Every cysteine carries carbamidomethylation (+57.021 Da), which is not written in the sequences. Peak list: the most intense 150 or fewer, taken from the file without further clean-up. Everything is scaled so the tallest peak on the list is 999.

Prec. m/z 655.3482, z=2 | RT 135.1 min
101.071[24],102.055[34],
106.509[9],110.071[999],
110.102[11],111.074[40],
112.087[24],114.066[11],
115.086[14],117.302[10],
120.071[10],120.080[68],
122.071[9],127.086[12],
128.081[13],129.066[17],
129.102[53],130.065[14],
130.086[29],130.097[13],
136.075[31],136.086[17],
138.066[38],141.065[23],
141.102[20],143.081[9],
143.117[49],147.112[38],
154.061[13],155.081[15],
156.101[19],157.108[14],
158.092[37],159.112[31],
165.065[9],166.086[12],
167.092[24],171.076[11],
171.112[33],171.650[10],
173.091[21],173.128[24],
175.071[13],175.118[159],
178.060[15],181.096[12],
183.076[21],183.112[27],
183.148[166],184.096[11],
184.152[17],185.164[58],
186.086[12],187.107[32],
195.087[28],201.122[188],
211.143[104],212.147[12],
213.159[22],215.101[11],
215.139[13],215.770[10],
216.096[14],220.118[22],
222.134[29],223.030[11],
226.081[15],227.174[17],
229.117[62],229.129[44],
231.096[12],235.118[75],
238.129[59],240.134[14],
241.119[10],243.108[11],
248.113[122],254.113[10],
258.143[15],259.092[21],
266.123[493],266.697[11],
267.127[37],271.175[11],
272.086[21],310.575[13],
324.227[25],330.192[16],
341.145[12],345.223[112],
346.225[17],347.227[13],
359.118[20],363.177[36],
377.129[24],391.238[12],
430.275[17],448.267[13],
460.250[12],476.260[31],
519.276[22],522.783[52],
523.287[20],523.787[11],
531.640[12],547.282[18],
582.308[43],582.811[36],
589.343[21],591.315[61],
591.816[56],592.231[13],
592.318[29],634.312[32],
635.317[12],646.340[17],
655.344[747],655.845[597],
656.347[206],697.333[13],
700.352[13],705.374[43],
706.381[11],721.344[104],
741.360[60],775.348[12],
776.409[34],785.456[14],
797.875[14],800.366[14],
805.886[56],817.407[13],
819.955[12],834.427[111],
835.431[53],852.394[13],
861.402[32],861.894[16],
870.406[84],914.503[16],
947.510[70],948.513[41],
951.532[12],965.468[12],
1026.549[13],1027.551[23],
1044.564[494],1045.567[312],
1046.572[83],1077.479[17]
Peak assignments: a2 101.071; imm. H 110.071; imm. H M+1 111.074; imm. R-17 112.087; b2 129.066; internal VA-28 143.117; y1-18 157.108; y1-17 158.092; internal GH-28 167.092; internal VA 171.112; internal LS-28 173.128; internal SS 175.071; y1 175.118; internal LS-18 183.112; internal PI-28 183.148; internal PI-28 M+1 184.152; internal DV-28 187.107; internal GH 195.087; internal LS 201.122; internal PI 211.143; internal PI M+1 212.147; internal DV 215.101; internal IL 227.174; y2-17 229.129; internal HP 235.118; a3 238.129; b3-18 248.113; b3 266.123; b3 M+1 267.127; internal PIL 324.227; y3 345.223; y3 M+1 346.225; b4 363.177; internal SSSD 377.129; a5 448.267; y4 460.250; b5 476.260; y10^2+ 522.783; y10^2+ M+1 523.287; y10^2+ M+2 523.787; y5 547.282; y11-18^2+ 582.308; y11-18^2+ M+1 582.811; b6 589.343; y11^2+ 591.315; y11^2+ M+1 591.816; y11^2+ M+2 592.318; y6 634.312; y6 M+1 635.317; precursor-18^2+ 646.340; precursor^2+ 655.344; precursor^2+ M+1 655.845; precursor^2+ M+2 656.347; y7 721.344; y8-17 817.407; y8 834.427; y8 M+1 835.431; y9 947.510; y9 M+1 948.513; b10 965.468; y10-18 1026.549; y10 1044.564; y10 M+1 1045.567; y10 M+2 1046.572
Sequence: AGHPILSSSDVAR 0.99
Modifications: none | Elemental formula: C55H92N18O19 | Backbone bonds with an ion: 10 of 12 | Protein's organism: Brugia malayi | Measured neutral mass: 1308.682 Da | Residues whose order the peaks leave open: A1-G2, V11-A12

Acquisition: The sample under study is from Brugia malayi. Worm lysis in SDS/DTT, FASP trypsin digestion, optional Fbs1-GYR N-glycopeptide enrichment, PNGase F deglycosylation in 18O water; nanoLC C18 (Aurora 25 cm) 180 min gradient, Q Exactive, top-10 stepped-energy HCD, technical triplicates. Sample details: material: whole worms; time: adult male; treatment: PNGase F deglycosylation in 18O water; extract: total tryptic peptides (no enrichment). Digestion of the proteins employed trypsin. These spectra were measured on Q Exactive.